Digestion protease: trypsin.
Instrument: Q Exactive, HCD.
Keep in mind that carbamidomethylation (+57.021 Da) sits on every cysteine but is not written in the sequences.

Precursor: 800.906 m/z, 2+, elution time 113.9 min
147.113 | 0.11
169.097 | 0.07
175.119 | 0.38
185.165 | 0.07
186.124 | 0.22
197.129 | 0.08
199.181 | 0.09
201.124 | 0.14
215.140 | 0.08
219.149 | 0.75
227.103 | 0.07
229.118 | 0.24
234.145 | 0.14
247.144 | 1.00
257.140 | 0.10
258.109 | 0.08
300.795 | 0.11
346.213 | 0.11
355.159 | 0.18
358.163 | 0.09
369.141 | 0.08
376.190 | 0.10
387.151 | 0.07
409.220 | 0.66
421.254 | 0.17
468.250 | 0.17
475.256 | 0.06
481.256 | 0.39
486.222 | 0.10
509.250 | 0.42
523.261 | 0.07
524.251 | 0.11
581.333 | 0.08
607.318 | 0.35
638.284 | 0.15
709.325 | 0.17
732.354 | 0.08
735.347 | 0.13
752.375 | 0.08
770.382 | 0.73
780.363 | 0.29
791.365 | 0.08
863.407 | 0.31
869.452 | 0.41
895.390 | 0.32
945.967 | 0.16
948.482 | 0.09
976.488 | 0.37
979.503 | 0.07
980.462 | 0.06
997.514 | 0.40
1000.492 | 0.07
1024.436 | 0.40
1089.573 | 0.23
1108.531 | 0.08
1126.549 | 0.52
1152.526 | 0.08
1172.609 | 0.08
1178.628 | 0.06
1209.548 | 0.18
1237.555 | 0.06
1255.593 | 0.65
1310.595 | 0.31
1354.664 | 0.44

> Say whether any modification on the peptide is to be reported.
No, nothing to report.

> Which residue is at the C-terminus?
Arginine, i.e. R.

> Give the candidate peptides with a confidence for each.
VFVEEQVYGEFVR (0.99)

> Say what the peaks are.
175.119 (y1) | 201.124 (internal VE-CO) | 219.149 (a2) | 229.118 (internal VE) | 247.144 (b2) | 258.109 (internal EQ) | 346.213 (b3) | 358.163 (internal VEE) | 369.141 (internal EEQ-H2O) | 387.151 (internal EEQ) | 421.254 (y3) | 475.256 (b4) | 486.222 (internal VEEQ) | 607.318 (y5) | 732.354 (b6) | 752.375 (y6-H2O) | 770.382 (y6) | 869.452 (y7) | 976.488 (b8-H2O) | 979.503 (y8-H2O) | 997.514 (y8) | 1108.531 (y9-H2O) | 1126.549 (y9) | 1255.593 (y10) | 1310.595 (b11-NH3) | 1354.664 (y11)